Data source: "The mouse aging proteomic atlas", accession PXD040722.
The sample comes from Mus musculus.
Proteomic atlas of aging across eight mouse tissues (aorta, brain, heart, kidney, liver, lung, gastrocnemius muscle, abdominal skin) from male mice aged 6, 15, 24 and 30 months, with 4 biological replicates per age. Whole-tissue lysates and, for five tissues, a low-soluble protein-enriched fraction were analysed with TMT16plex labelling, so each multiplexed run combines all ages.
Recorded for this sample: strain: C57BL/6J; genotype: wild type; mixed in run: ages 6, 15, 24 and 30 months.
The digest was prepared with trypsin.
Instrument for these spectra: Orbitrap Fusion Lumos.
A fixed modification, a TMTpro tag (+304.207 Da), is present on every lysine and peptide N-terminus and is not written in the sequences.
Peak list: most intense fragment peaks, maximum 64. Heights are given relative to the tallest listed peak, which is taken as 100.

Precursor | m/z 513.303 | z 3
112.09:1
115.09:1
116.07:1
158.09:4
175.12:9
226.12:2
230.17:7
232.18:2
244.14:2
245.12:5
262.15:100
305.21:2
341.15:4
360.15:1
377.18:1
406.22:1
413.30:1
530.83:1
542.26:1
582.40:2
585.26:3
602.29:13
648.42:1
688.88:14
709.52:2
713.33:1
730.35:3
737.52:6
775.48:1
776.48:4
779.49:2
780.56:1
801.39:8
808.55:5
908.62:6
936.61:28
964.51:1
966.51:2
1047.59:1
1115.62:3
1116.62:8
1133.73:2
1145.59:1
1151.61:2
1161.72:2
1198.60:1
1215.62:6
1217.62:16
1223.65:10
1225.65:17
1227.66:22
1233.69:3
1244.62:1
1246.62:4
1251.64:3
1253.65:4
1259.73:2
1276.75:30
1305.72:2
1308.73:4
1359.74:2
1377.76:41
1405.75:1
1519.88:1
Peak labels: 175.12 y1 +R | 262.15 y2 +S | 377.18 y3 +D | 602.29 y5 +PQ | 730.35 y6 +Q | 801.39 y7 +A | 737.52 b1 +K | 808.55 b2 +A | 936.61 b3 +Q | 1161.72 b5 +PQ | 1276.75 b6 +D | 158.09 y1-NH3 | 244.14 y2-H2O | 245.12 y2-NH3 | 360.15 y3-NH3 | 585.26 y5-NH3 | 713.33 y6-NH3 | 1259.73 b6-NH3 | 709.52 a1 | 780.56 a2 | 908.62 a3 | 1133.73 a5 | 226.12 int QP | 341.15 int PQD | 112.09 imm R-NH3 | 305.21 tag ion
Candidate: KAQPQDSR
How sure: confident
PTMs: only the fixed ones
Elemental formula: C53[13C]14H114N16[15N]4O20
Organism: Mus musculus
Precursor neutral mass: 1536.887 Da